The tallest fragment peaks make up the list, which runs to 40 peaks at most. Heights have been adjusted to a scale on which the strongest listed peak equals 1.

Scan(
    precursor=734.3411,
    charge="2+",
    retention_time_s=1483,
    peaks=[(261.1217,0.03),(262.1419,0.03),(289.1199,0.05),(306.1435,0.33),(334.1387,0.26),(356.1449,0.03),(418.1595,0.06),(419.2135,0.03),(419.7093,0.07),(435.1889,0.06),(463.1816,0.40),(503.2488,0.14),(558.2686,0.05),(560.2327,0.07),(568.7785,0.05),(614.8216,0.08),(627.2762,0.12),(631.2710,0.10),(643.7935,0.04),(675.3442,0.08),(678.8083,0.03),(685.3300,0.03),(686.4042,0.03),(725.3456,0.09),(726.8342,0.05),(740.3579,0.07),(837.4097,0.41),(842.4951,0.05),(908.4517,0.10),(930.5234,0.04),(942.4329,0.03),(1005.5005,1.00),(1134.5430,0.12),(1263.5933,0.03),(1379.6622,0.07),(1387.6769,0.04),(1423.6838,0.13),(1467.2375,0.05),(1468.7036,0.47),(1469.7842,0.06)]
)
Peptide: (cam)-FEEPAPLSYDSR (85%)
PTMs: carbamidomethylation on the N-terminus; Molecular formula: C65H94N16O23; Mass error: -0.1 ppm; Explained intensity: 68%; Backbone bonds with an ion: 7 of 11; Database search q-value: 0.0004; Protein: Tight junction protein 1 (Tjp1, P39447); Position in protein: 1131-1142; Measured neutral mass: 1466.668 Da; Residues whose order the peaks leave open: S8-R12
Peak assignments: 1005.50 = y9, 837.41 = y7, 463.18 = b3, 306.14 = a2, 334.14 = b2, 503.25 = y9++, 627.28 = y5, 1134.54 = y10, 631.27 = b5, 908.45 = y8, 725.35 = precursor-H2O++, 560.23 = b4, 740.36 = y6, 435.19 = a3, 1263.59 = y11, 419.21 = y7++, 356.14 = int EEP

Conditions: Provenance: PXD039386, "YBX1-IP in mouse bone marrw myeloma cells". Species sampled: Mus musculus. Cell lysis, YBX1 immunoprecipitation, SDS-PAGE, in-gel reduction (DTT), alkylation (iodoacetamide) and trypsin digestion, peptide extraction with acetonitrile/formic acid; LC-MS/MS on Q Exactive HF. Sample details: material: bone marrow myeloma cells; treatment: immunoprecipitation with anti-YBX1 antibody; extract: YBX1 immunoprecipitate, in-gel trypsin digest. Proteins were subjected to digestion with trypsin. Fragment spectra were generated by CID and measured on Q Exactive HF.